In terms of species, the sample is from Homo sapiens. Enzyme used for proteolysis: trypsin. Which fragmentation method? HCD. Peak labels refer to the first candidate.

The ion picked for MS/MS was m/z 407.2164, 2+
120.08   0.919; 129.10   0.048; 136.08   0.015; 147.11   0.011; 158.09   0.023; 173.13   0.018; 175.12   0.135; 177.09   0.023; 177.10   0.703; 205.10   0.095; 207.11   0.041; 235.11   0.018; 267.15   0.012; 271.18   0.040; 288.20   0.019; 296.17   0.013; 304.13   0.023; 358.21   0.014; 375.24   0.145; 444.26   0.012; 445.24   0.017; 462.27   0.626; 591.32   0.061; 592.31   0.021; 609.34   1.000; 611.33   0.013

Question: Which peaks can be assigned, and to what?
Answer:
y1+ +R: 175.12
y2+ +I: 288.20
y3+ +S: 375.24
y4+ +S: 462.27
y5+ +F: 609.34
b2+ +GF: 205.10
y1-NH3+: 158.09
y2-NH3+: 271.18
y3-NH3+: 358.21
y4-H2O+: 444.26
y4-NH3+: 445.24
y5-H2O+: 591.32
y5-NH3+: 592.31
y5-H2O++: 296.17
a2+: 177.10
internal FS-CO: 207.11
internal FS: 235.11
imm(F): 120.08

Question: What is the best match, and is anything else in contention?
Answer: GFFSSIR
Certainty: firm

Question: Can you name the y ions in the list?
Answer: y1, y2, y3, y4 and y5.

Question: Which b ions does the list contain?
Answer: b2.

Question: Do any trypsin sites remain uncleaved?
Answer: None were missed.

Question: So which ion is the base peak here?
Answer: m/z 609.34 represents y5+, namely the last 5 residues (FSSIR), charge 1+.